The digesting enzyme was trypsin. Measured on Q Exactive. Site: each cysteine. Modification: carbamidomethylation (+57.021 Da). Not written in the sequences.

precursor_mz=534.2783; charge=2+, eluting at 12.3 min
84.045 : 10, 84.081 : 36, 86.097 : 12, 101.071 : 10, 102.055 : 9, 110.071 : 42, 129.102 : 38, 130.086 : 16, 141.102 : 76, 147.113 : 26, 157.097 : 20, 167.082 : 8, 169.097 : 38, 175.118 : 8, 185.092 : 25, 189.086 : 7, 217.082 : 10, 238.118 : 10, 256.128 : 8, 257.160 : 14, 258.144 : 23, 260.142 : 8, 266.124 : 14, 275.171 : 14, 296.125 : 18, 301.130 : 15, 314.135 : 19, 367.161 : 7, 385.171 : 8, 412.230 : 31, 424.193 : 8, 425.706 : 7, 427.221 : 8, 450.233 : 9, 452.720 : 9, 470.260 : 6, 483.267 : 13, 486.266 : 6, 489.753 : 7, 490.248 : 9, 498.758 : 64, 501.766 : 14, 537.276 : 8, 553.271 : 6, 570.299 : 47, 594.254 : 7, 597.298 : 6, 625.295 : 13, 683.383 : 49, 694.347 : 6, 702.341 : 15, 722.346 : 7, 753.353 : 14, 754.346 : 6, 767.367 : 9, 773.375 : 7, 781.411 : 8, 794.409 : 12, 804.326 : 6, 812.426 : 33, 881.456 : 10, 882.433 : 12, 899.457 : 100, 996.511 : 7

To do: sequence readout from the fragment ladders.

Taking the precursor at m/z 534.2783 with its charge of 2+, we get a neutral mass of 1066.542 Da.

y fragments, read from the C-terminus, starting with one water and one proton (19.018):
y1 147.113: +128.095 = K
y2 275.171: +128.058 = Q
y3 412.230: +137.059 = H
y4 483.267: +71.037 = A
y5 570.299: +87.032 = S
y6 683.383: +113.084 = L/I
y7 812.426: +129.043 = E
y8 899.457: +87.031 = S
y9 996.511: +97.054 = P
Spacing between the final y ion and MH+: 71.04 = A

b ions read from the N-terminal end; the starting point is a proton (1.007):
b2 169.097: +168.090 = a gap, perhaps A + P
b3 256.128: +87.031 = S
b4 385.171: +129.043 = E

APSELSAHQK, calculated mass 1066.541 Da, is the peptide that was matched. Note that the steps do not separate L from I.

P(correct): 99%
Peak labels:
- 899.457: y8
- 141.102: a2
- 498.758: y9^2
- 683.383: y6
- 570.299: y5
- 110.071: immonium H
- 129.102: y1-H2O
- 169.097: b2
- 84.081: immonium K-NH3
- 812.426: y7
- 412.230: y3
- 147.113: y1
- 185.092: int(PS)
- 258.144: y2-NH3
- 157.097: int(PS-CO)
- 314.135: int(PSE)
- 296.125: int(PSE-H2O)
- 130.086: y1-NH3
- 266.124: int(HQ)
- 257.160: y2-H2O
- 275.171: y2
- 483.267: y4
- 794.409: y7-H2O
- 86.097: immonium L/I
- 882.433: y8-NH3
- 217.082: int(SE)
- 101.071: immonium Q
- 238.118: b3-H2O
- 84.045: immonium E-H2O
- 102.055: immonium E
- 450.233: y8^2
- 490.248: y9-NH3^2
- 167.082: int(PS-H2O)
- 256.128: b3
- 427.221: int(PSEL)
- 385.171: b4
- 424.193: int(SAHQ)
- 996.511: y9
- 189.086: int(SE-CO)
- 489.753: y9-H2O^2
- 367.161: b4-H2O
- 553.271: y5-NH3